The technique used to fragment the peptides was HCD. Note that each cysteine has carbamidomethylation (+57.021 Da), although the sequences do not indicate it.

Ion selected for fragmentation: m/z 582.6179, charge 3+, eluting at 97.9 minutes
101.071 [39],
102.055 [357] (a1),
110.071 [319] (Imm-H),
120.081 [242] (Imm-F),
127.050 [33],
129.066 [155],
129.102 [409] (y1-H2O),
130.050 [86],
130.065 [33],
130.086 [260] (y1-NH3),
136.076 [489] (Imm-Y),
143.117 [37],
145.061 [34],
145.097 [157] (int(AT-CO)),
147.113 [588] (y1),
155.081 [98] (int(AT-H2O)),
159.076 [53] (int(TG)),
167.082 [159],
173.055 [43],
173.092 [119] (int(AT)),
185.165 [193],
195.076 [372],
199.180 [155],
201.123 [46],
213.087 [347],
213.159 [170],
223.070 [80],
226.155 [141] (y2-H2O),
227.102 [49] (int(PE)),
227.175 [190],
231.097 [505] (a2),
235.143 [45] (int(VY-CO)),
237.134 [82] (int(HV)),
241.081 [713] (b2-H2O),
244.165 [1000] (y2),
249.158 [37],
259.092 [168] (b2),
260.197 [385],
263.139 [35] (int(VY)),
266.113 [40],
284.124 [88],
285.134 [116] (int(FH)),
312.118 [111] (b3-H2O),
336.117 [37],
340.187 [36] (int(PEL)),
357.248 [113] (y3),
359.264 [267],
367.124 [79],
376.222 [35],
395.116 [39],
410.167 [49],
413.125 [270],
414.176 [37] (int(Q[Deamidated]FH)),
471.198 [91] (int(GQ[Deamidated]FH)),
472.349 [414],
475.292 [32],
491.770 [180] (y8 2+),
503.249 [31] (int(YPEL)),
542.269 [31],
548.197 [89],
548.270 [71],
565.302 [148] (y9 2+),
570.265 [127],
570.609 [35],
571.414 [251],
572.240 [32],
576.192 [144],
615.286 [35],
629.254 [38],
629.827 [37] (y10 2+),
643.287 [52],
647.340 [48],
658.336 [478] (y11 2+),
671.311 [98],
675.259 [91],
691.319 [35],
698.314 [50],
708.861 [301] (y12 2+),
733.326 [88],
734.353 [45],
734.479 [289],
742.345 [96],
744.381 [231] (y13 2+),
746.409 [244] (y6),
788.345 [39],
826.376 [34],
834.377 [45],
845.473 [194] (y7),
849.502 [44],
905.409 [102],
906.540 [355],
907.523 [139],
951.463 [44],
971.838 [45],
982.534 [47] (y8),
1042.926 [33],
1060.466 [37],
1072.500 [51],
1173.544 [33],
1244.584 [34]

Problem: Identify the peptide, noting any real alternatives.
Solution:
* EEATGQ[Deamidated]FHVYPELPK, near certain, 99%

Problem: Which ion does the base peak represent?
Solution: The signal at m/z 244.165 corresponds to y2, namely the last 2 residues (PK), charge 1+.

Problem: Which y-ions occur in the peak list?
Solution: y1, y2, y3, y6, y7, y8, y9, y10, y11, y12 and y13.

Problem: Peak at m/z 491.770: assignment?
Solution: The peak at m/z 491.770 belongs to y8 2+, i.e. the last 8 residues (HVYPELPK), charge 2+.